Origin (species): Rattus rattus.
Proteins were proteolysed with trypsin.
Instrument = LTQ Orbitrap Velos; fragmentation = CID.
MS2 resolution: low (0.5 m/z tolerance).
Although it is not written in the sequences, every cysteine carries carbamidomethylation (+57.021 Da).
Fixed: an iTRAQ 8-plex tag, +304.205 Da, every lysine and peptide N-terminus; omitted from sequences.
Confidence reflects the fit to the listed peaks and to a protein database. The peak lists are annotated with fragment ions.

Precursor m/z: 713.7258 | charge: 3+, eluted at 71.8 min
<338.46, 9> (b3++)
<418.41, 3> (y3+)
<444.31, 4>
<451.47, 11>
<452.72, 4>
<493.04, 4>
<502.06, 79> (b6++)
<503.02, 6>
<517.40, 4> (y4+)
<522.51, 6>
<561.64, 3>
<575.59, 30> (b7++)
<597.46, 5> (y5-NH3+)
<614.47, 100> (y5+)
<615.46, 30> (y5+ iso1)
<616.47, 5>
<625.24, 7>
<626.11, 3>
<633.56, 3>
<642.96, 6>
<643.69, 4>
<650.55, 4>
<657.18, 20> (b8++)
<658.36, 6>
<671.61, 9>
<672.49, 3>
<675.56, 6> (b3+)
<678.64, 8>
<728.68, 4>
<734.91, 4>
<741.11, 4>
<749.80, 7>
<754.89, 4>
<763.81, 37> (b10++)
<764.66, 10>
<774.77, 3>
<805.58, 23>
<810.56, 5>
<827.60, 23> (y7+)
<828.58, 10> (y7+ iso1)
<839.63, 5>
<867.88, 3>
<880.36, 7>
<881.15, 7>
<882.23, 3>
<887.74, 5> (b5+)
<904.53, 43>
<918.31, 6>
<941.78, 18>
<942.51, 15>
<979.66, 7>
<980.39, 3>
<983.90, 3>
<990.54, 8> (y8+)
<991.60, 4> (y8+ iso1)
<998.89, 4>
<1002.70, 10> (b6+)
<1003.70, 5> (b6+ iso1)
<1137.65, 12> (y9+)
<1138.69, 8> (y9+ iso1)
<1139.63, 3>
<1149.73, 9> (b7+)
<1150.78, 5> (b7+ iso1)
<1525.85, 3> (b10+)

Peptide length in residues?
15 residues long.

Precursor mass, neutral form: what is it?
In daltons, 2138.156, from (m/z − 1.00728) × 3.

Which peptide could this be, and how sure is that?
  VRDVLDFYNVPVQDR (prob. 90%)